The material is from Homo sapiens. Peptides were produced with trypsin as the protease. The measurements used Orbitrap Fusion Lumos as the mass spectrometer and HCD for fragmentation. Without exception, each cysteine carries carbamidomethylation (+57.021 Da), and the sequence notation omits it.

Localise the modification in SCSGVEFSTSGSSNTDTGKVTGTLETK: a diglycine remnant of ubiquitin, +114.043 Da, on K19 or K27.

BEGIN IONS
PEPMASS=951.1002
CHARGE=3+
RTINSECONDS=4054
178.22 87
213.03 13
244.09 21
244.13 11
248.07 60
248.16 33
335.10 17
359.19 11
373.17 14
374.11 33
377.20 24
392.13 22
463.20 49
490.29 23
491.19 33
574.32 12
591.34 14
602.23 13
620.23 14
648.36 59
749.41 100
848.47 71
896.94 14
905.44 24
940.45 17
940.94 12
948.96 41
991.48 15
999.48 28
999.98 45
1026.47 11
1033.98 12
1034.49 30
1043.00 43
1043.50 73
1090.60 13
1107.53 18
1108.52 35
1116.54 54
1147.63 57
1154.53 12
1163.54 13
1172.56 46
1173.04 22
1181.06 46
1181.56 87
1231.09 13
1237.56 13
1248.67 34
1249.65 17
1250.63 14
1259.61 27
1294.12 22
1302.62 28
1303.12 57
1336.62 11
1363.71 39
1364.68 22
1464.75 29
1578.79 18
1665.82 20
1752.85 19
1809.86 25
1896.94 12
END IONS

The site that agrees with y6 at 648.36, y7 at 749.41 and y8 at 848.47 is K19 and not K27. site: K19 | peptide: SCSGVEFSTSGSSNTDTGK[GG]VTGTLETK.

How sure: firm, 99%
Peak assignments: internal SGV at 244.13, b2 at 248.07, y2 at 248.16, b3 at 335.10, y3-H2O at 359.19, internal SGVE at 373.17, b4-H2O at 374.11, y3 at 377.20, b4 at 392.13, a5 at 463.20, y4 at 490.29, b5 at 491.19, y10++ at 574.32, y5 at 591.34, b6-H2O at 602.23, b6 at 620.23, y6 at 648.36, y7 at 749.41, y8 at 848.47, y17-NH3++ at 896.94, y17++ at 905.44, y18-NH3++ at 940.45, y18++ at 948.96, y19++ at 999.48, y19++ iso1 at 999.98, y20-H2O++ at 1033.98, y20-NH3++ at 1034.49, y20++ at 1043.00, y20++ iso1 at 1043.50, y9 at 1090.60, y21-H2O++ at 1107.53, y21++ at 1116.54, y10 at 1147.63, y22-NH3++ at 1172.56, y22++ at 1181.06, y22++ iso1 at 1181.56, y11 at 1248.67, y25-NH3++ at 1294.12, y25++ at 1302.62, y25++ iso1 at 1303.12, y12 at 1363.71, y13 at 1464.75, y14 at 1578.79, y15 at 1665.82, y16 at 1752.85, y17 at 1809.86, y18 at 1896.94